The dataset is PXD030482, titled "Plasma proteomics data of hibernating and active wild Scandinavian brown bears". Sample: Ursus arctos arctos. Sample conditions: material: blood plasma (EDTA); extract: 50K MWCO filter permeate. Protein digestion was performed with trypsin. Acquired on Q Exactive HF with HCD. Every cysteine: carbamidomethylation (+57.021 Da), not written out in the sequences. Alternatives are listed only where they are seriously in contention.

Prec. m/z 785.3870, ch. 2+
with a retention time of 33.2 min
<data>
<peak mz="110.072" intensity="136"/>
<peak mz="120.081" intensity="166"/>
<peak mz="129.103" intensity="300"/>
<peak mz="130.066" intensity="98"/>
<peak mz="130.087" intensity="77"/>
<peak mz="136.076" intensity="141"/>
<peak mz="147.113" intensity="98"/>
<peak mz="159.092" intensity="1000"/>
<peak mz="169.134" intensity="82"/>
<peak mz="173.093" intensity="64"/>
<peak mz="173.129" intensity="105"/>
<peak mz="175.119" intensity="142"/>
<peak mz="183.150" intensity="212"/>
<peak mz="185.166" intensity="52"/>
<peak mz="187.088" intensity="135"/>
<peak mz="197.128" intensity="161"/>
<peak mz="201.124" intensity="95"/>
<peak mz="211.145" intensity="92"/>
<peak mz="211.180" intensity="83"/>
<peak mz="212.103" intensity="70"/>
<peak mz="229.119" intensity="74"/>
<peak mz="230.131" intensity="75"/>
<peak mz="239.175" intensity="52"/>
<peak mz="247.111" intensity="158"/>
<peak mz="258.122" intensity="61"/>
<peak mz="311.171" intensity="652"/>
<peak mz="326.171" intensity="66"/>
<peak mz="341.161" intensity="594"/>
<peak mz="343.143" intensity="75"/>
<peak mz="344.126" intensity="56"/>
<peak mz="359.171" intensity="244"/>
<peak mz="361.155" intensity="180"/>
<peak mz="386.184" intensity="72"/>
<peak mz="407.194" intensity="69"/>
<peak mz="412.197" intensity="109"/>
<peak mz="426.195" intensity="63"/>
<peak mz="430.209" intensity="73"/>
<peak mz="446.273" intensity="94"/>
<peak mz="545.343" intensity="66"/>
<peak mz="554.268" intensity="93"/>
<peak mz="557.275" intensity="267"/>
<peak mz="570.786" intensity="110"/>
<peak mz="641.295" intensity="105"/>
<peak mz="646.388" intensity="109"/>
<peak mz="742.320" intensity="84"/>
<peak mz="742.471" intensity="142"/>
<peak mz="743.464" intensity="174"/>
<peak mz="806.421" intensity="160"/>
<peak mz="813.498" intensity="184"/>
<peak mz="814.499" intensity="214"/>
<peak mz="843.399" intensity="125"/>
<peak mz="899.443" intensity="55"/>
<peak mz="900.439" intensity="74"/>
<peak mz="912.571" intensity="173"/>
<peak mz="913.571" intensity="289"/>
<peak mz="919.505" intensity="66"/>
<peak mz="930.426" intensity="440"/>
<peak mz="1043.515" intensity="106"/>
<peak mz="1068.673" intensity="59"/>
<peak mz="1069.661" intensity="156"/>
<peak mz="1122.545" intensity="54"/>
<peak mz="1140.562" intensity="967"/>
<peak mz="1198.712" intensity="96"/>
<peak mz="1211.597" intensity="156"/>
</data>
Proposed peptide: ATWAPISTTSFMEK
Assignment confidence: near certain
Mods: none
Theoretical neutral mass: 1568.7545 Da
Precursor mass error: +3.2 ppm
Explained intensity: 53%
Cleavages seen: 10 of 13
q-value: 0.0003
Precursor neutral mass: 1568.759 Da
Matched peaks: 120.08 -> Imm-F, 129.10 -> y1-H2O, 130.09 -> y1-NH3, 147.11 -> y1, 159.09 -> Imm-W, 173.09 -> b2, 173.13 -> internal-IS-CO, 183.15 -> internal-PI-CO, 201.12 -> internal-IS, 211.15 -> internal-PI, 230.13 -> internal-WA-CO, 258.12 -> internal-WA, 341.16 -> b3-H2O, 359.17 -> b3, 407.19 -> y3, 412.20 -> b4-H2O, 430.21 -> b4, 554.27 -> y4, 570.79 -> y10^2, 641.30 -> y5, 843.40 -> y7, 930.43 -> y8, 1043.52 -> y9, 1122.55 -> y10-H2O, 1140.56 -> y10, 1211.60 -> y11